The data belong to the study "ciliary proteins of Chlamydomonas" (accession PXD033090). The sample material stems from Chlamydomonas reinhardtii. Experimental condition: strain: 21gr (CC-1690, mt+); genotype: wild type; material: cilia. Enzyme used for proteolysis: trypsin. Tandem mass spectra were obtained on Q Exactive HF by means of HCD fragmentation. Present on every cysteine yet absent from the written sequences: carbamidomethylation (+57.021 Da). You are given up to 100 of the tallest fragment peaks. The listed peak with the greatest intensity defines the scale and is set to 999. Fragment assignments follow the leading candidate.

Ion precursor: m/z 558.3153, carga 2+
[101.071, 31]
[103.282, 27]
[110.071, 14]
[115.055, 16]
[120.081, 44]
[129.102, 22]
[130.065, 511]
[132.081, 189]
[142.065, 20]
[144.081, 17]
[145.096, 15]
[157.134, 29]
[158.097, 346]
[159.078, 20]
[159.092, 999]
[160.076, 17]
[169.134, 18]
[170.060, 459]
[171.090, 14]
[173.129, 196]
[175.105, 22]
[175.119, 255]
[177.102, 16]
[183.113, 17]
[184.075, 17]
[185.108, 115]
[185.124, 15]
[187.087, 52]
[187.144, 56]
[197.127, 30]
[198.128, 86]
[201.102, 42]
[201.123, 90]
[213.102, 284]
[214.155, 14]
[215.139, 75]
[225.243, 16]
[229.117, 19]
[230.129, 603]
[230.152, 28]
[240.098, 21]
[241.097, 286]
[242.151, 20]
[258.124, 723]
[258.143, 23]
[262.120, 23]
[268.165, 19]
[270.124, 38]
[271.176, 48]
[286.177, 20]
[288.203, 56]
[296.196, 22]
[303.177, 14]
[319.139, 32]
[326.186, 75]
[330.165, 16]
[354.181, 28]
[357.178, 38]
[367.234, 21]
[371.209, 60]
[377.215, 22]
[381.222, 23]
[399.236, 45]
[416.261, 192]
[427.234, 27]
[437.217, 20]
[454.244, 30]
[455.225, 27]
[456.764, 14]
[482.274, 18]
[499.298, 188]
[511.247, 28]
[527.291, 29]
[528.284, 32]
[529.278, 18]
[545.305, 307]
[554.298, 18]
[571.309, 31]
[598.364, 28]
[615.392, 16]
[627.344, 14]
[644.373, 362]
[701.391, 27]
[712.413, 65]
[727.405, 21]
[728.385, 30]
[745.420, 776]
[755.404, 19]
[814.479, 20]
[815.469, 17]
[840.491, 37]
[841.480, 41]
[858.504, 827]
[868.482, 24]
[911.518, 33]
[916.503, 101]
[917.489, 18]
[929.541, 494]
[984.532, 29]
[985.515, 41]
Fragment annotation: 101.071 = immonium Q | 159.092 = immonium W | 175.119 = y1 | 187.144 = internal LT-CO | 197.127 = internal LT-H2O | 214.155 = internal QL-CO | 215.139 = internal LT | 229.117 = internal VE | 230.129 = a2 | 242.151 = internal QL | 258.124 = b2 | 268.165 = internal ALT-H2O | 271.176 = y2-NH3 | 286.177 = internal ALT | 288.203 = y2 | 330.165 = internal TVE | 357.178 = internal VEQ | 371.209 = b3 | 399.236 = y3-NH3 | 416.261 = y3 | 454.244 = b4-H2O | 456.764 = y8-NH3++ | 527.291 = y4-H2O | 545.305 = y4 | 627.344 = y5-NH3 | 644.373 = y5 | 727.405 = y6-H2O | 745.420 = y6 | 840.491 = y7-H2O | 841.480 = y7-NH3 | 858.504 = y7 | 929.541 = y8
Potential peptides:
#1 WALTVEQLR (0.99)
Calculated monoisotopic mass: 1114.6135 Da
Mass error: +2.3 ppm
Share of listed intensity explained: 59%
Cleavages seen: 8 of 8
Residues the ladder does not order: none
Another precursor seems to contribute: SLGFNVPLGGR [z=2] - 201.123 = b2 | 258.143 = b3 | 499.298 = y5 | 598.364 = y6 | 712.413 = y7 | 916.503 = y9